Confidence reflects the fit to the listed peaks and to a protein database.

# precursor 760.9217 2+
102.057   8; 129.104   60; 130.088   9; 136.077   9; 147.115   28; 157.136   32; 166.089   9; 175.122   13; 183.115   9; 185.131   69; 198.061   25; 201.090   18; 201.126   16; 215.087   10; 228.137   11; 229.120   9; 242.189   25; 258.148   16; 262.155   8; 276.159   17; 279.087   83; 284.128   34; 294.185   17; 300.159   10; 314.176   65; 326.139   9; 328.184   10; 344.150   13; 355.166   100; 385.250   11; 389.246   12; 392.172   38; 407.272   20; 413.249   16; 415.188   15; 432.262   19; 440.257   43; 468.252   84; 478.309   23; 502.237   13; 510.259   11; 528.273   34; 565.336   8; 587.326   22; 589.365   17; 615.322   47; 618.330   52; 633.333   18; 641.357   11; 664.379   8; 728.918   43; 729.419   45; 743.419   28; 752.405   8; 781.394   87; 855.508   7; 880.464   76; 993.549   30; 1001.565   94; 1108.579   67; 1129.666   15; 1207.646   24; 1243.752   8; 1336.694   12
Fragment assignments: 147.115 y1 +K | 276.159 y2 +E | 389.246 y3 +L | 589.365 y5 +SL | 1001.565 y9 | 1129.666 y10 +K | 565.336 y10(2+) | 279.087 b2 +M(ox)M | 392.172 b3 +I | 510.259 b9(2+) | 129.104 y1-H2O | 130.088 y1-NH3 | 258.148 y2-H2O | 215.087 b2-CH4SO | 728.918 p-CH4SO(2+) | 752.405 p-NH3(2+) | 102.057 E immonium | 729.419 p-CH4SO(2+) M+1
Sequence: M(ox)MIKPSIDSLLEK
Confidence in the match: 75%
Also possible: MM(ox)IKPSIDSLLEK (prob. 25%)
Protein match: DNA-directed RNA polymerase subunit omega (rpoZ, A0A291KIU7)
Residues: 1-13
Likely interfering peptide: IAEVDIVYGEGISR, charge 2, m/z 760.91; its peaks: 175.122 y1 | 185.131 b2 | 262.155 y2 | 314.176 b3 | 432.262 y4 | 528.273 b5 | 618.330 y6 | 641.357 b6 | 781.394 y7 | 880.464 y8 | 993.549 y9 | 1108.579 y10 | 1207.646 y11 | 1336.694 y12

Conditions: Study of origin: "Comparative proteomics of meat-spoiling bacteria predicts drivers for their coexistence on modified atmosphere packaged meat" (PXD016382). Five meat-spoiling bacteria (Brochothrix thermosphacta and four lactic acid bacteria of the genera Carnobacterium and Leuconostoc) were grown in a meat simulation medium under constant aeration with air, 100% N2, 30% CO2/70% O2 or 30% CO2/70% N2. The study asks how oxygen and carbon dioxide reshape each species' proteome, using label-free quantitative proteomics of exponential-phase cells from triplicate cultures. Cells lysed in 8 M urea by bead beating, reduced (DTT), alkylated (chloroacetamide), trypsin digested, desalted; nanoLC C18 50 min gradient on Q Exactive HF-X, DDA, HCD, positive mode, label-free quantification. Sample conditions: material: bacterial cells; medium: meat simulation medium; time: exponential growth phase. Protease for the digest: trypsin. Run on Q Exactive HF-X, fragmented with HCD.